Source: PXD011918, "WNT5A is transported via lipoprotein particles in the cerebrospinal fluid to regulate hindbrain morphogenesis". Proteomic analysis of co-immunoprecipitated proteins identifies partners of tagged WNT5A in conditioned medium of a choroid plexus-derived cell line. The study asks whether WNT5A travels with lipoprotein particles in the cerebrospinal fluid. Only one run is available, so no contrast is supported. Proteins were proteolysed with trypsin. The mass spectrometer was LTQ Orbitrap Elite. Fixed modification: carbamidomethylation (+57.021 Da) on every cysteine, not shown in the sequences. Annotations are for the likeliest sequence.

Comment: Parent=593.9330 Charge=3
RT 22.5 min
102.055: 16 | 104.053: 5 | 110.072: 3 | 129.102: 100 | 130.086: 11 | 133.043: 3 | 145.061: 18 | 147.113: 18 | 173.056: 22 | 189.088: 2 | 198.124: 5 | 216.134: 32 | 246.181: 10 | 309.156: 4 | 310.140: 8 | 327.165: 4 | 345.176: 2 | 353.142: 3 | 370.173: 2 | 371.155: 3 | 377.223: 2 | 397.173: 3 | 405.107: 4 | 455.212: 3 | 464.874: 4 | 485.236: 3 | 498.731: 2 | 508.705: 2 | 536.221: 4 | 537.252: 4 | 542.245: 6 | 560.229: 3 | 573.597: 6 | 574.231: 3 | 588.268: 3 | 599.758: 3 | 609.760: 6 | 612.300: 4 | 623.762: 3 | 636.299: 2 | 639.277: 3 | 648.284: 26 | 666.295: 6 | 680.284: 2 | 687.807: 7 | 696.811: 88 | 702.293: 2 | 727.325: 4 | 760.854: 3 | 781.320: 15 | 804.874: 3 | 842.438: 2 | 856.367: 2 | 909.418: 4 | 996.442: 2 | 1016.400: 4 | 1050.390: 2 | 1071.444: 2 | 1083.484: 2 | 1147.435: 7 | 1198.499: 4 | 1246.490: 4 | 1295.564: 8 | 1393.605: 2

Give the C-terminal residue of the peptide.
Lysine, symbol K.

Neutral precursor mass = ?
1778.777 Da; that is (m/z − 1.00728) times 3.

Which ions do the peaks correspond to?
102.055: E immonium, 104.053: M immonium, 129.102: y1-H2O, 130.086: y1-NH3, 133.043: C(cam) immonium, 145.061: a1, 147.113: y1, 173.056: b1, 198.124: internal-SK-H2O, 216.134: internal-SK, 246.181: y2, 310.140: internal-PPD, 370.173: b3-H2O, 371.155: b3-NH3, 377.223: y3, 397.173: internal-PPDS, 405.107: internal-DEC, 455.212: y7^2+, 464.874: y12^3+, 485.236: b4, 498.731: y8^2+, 537.252: y4, 542.245: y9^2+, 599.758: y10^2+, 612.300: internal-PPDSSK, 639.277: y11-H2O^2+, 648.284: y11^2+, 666.295: y5, 680.284: b6-NH3, 687.807: y12-H2O^2+, 696.811: y12^2+, 702.293: b12^2+, 760.854: y13^2+, 781.320: y6, 909.418: y7, 996.442: y8, 1083.484: y9, 1198.499: y10, 1295.564: y11

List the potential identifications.
[Carbamyl]-ESKPPDSSKDECMVK
Reliability: highly likely
Not ruled out: none